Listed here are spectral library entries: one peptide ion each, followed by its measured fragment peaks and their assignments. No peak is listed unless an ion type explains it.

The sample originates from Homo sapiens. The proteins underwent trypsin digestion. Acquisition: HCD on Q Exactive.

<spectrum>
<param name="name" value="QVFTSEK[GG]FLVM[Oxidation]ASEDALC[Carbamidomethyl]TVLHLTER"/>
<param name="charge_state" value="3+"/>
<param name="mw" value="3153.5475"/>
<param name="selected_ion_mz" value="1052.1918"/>
<m_z>101.072 110.072 120.081 175.119 185.165 200.140 210.124 211.108 213.160 217.083 219.080 228.135 261.160 304.163 318.147 328.181 357.194 358.178 375.203 405.210 459.223 503.297 518.295 564.797 621.336 655.355 768.439 867.508 899.449 931.450 968.562 1037.520 1111.055 1128.586 1241.672 1312.713 1427.732</m_z>
<intensity>144 201 1000 510 115 990 248 139 105 161 102 628 110 132 110 161 150 148 240 354 417 134 469 180 96 796 521 183 150 133 305 98 105 520 269 158 123</intensity>
<label>"a1+" "imm(H)" "imm(F)" "y1+" "internal LV-CO" "a2+" "b2-H2O+" "b2-NH3+" "internal LV" "internal SE" "internal M[Oxidation]A" "b2+" "internal FL" "y2+" "internal VM[Oxidation]A" "y5++" "b3-H2O+" "b3-NH3+" "b3+" "y3+" "b4-NH3+" "internal K[GG]FL" "y4+" "y9++" "y10++" "y5+" "y6+" "y7+" "y16-CH4SO++" "y16++" "y8+" "y18++" "y19++" "y9+" "y10+" "y11+" "y12+"</label>
</spectrum>
Est. probability: 99%

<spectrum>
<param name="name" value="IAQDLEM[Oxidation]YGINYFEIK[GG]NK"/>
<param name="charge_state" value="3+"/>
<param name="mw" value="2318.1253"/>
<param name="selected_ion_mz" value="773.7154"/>
<m_z>101.072 120.081 129.103 130.087 136.076 143.118 147.113 157.134 171.113 185.129 200.103 201.124 228.135 229.119 243.146 244.093 244.129 250.119 259.075 261.156 277.086 277.119 278.113 283.111 283.145 285.156 311.107 311.139 313.187 315.131 356.230 357.179 358.159 390.170 425.183 428.215 448.220 485.276 486.270 503.295 505.197 616.379 670.343 727.412 745.423 817.379 892.492 1037.461 1055.556 1152.578 1169.600 1339.710</m_z>
<intensity>285 346 127 60 1000 127 67 365 51 307 86 84 75 91 46 135 56 214 53 280 123 107 100 52 77 58 76 46 79 152 45 50 61 54 49 124 54 74 71 462 58 337 52 60 351 100 342 83 134 46 168 57</intensity>
<label>"imm(Q)" "imm(F)" "y1-H2O+" "y1-NH3+" "imm(Y)" "internal GI-CO" "y1+" "a2+" "internal GI" "b2+" "internal AQ" "internal DL-CO" "internal IN" "internal DL" "y2-H2O+" "internal QD" "y2-NH3+" "internal NY-CO" "internal EM[Oxidation]-H2O" "y2+" "internal EM[Oxidation]" "internal FE" "internal NY" "internal M[Oxidation]Y-CO" "internal YF-CO" "internal GIN" "internal M[Oxidation]Y" "internal YF" "b3+" "internal AQD" "internal IK[GG]" "internal QDL" "internal DLE" "internal LEM[Oxidation]" "internal NYF" "b4+" "internal YGIN" "internal EIK[GG]" "y3-NH3+" "y3+" "internal DLEM[Oxidation]" "y4+" "b6+" "y5-H2O+" "y5+" "b7+" "y6+" "b9+" "y7+" "y8-NH3+" "y8+" "y10+"</label>
</spectrum>
Est. probability: 99%

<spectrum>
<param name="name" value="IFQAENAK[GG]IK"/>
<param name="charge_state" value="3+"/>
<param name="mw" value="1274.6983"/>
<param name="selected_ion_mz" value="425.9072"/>
<m_z>101.072 102.056 120.081 129.103 130.087 147.113 172.108 173.093 183.077 200.103 201.087 233.165 260.198 261.161 276.135 347.172 356.230 389.219 428.226 499.276 502.336 573.374 687.416 887.498</m_z>
<intensity>178 223 1000 448 293 424 48 53 81 84 63 467 331 148 187 52 64 139 57 140 206 129 99 69</intensity>
<label>"imm(Q)" "imm(E)" "imm(F)" "y1-H2O+" "y1-NH3+" "y1+" "internal QA-CO" "internal AE-CO" "internal AE-H2O" "internal QA" "internal AE" "a2+" "y2+" "b2+" "internal FQ" "internal FQA" "internal K[GG]I" "b3+" "internal NAK[GG]" "y8-H2O++" "y3+" "y4+" "y5+" "y7+"</label>
</spectrum>
Est. probability: 99%